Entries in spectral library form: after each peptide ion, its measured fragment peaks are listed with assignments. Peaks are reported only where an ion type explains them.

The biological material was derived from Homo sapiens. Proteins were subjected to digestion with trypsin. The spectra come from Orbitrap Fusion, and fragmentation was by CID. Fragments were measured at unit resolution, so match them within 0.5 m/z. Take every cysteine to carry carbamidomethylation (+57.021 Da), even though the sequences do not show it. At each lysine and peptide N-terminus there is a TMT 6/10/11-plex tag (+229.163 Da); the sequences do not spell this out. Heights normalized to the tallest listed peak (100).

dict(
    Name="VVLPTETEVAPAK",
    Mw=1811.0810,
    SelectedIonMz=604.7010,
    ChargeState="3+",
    msms=[(272.75, 11, "y3++"), (308.18, 3, "y4++"), (376.32, 5, "y1"), (428.26, 1, "b2"), (447.31, 6, "y2"), (476.45, 6, "b7-H2O++"), (485.36, 5, "b7++"), (541.00, 62, "b8-H2O++"), (544.35, 100, "y3"), (545.46, 16, "y3 isotope"), (549.95, 60, "b8++"), (590.43, 5, "b9-H2O++"), (615.39, 19, "y4"), (616.54, 5, "y4 isotope"), (625.79, 3, "b10-H2O++"), (635.32, 97, "b10++"), (683.42, 3, "b11++"), (714.40, 6, "y5"), (715.43, 2, "y5 isotope"), (868.41, 4, "b6"), (869.46, 1, "b6 isotope"), (1098.62, 6, "b8"), (1099.68, 2, "b8 isotope"), (1268.70, 5, "b10"), (1269.79, 3, "b10 isotope")]
)
Match probability: 99%